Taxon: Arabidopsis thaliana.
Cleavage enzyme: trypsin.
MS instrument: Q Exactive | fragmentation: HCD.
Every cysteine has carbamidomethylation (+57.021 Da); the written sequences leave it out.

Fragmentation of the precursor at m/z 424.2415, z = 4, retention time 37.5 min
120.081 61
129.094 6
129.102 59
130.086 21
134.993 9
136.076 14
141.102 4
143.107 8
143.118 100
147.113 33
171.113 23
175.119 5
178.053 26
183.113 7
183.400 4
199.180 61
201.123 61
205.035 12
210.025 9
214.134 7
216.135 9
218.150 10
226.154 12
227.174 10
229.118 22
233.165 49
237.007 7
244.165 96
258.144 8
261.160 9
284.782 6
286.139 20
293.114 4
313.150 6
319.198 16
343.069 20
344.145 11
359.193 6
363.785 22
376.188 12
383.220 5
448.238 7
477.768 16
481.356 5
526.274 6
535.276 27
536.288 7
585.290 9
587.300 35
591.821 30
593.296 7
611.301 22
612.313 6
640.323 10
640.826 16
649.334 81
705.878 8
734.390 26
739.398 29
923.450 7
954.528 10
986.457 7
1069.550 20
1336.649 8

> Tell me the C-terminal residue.
Lysine [K].

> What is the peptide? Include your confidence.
{"IIGIDIDSKKYETAK": 0.99}

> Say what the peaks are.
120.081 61 none
129.094 6 none
129.102 59 y1-H2O
130.086 21 y1-NH3
134.993 9 none
136.076 14 immonium Y
141.102 4 none
143.107 8 none
143.118 100 internal IG-CO
147.113 33 y1
171.113 23 internal IG
175.119 5 none
178.053 26 none
183.113 7 none
183.400 4 none
199.180 61 a2
201.123 61 y2-NH3
205.035 12 none
210.025 9 none
214.134 7 none
216.135 9 internal SK
218.150 10 y2
226.154 12 none
227.174 10 b2
229.118 22 internal ID
233.165 49 none
237.007 7 none
244.165 96 none
258.144 8 none
261.160 9 none
284.782 6 none
286.139 20 internal GID
293.114 4 internal YE
313.150 6 none
319.198 16 y3
343.069 20 none
344.145 11 internal DID
359.193 6 none
363.785 22 none
376.188 12 none
383.220 5 none
448.238 7 y4
477.768 16 y8++
481.356 5 none
526.274 6 y9-H2O++
535.276 27 y9++
536.288 7 none
585.290 9 none
587.300 35 none
591.821 30 y10++
593.296 7 y5-H2O
611.301 22 y5
612.313 6 none
640.323 10 y11-H2O++
640.826 16 y11-NH3++
649.334 81 y11++
705.878 8 y12++
734.390 26 y13++
739.398 29 y6
923.450 7 none
954.528 10 y8
986.457 7 none
1069.550 20 y9
1336.649 8 none

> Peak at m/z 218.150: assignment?
That peak, m/z 218.150, is y2: the last 2 residues (AK), charge 1+.